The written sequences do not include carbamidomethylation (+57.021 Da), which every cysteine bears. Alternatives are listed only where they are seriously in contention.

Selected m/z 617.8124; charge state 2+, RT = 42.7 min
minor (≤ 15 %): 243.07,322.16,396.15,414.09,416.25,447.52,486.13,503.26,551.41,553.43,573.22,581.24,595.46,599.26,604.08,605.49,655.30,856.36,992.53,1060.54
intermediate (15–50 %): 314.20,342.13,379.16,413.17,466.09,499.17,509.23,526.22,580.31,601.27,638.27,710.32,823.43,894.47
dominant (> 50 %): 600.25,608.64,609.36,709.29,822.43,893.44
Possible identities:
1. AGNVALENSGFR (confident)
Monoisotopic mass: 1233.6102 Da; Mass error: +0.0 ppm; Protein: Catalase-peroxidase 1 (katG1, Q7A978); Species: Escherichia coli; Stretches of unproven order: A1-N3
Marked peaks:
y8 893.44
precursor-H2O 2+ 608.64
y7 822.43
y6 709.29
y5 580.31
y8 isotope 894.47
b4 342.13
b6-NH3 509.23
y7 isotope 823.43
a4 314.20
b6 526.22
b5 413.17
y6 isotope 710.32
b7-NH3 638.27
y3 379.16
y4 466.09
b5-NH3 396.15
b3 243.07
b11 1060.54
y9 992.53
y2 322.16
b7 655.30
b5 isotope 414.09
y5 isotope 581.24
y11-H2O 2+ 573.22
b9 856.36

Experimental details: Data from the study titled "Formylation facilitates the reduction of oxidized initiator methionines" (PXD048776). Species of origin: Escherichia coli. Recorded for this sample: method: C18 nanoLC, Orbitrap Fusion Lumos, positive mode, DDA CID. Peptides were produced with trypsin as the protease. How were the ions fragmented? By CID. Expect fragment mass errors of up to 0.5 m/z.